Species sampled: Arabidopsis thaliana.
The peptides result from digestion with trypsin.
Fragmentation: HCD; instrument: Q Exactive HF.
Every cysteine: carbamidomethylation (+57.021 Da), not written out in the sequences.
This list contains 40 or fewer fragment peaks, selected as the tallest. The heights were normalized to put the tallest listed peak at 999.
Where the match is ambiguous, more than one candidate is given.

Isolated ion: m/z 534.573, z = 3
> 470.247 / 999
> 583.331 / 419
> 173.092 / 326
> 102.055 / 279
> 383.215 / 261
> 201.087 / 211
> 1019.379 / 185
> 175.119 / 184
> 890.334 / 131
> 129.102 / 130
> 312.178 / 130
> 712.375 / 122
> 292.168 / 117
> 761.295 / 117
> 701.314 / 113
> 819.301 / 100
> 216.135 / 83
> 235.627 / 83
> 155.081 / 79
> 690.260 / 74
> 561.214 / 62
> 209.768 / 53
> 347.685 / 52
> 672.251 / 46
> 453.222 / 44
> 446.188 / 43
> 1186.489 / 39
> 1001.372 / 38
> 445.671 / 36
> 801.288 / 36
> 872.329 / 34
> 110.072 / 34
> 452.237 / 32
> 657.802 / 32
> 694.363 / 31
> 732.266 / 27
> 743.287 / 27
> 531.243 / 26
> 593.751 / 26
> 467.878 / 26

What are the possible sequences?
AESKDDDEELSAHR
How sure: 99%

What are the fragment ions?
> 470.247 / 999 y4
> 583.331 / 419 y5
> 173.092 / 326 a2
> 102.055 / 279 imm. E
> 383.215 / 261 y3
> 201.087 / 211 b2
> 1019.379 / 185 b9
> 175.119 / 184 y1
> 890.334 / 131 b8
> 129.102 / 130 unassigned
> 312.178 / 130 y2
> 712.375 / 122 y6
> 292.168 / 117 y5 2+
> 761.295 / 117 b7
> 701.314 / 113 y12 2+
> 819.301 / 100 unassigned
> 216.135 / 83 int. SK
> 235.627 / 83 y4 2+
> 155.081 / 79 unassigned
> 690.260 / 74 unassigned
> 561.214 / 62 unassigned
> 209.768 / 53 unassigned
> 347.685 / 52 y6-H2O 2+
> 672.251 / 46 unassigned
> 453.222 / 44 y4-NH3
> 446.188 / 43 int. SKDD
> 1186.489 / 39 y10
> 1001.372 / 38 b9-H2O
> 445.671 / 36 b8 2+
> 801.288 / 36 unassigned
> 872.329 / 34 b8-H2O
> 110.072 / 34 imm. H
> 452.237 / 32 y4-H2O
> 657.802 / 32 y11 2+
> 694.363 / 31 y6-H2O
> 732.266 / 27 unassigned
> 743.287 / 27 b7-H2O
> 531.243 / 26 b5
> 593.751 / 26 y10 2+
> 467.878 / 26 y12 3+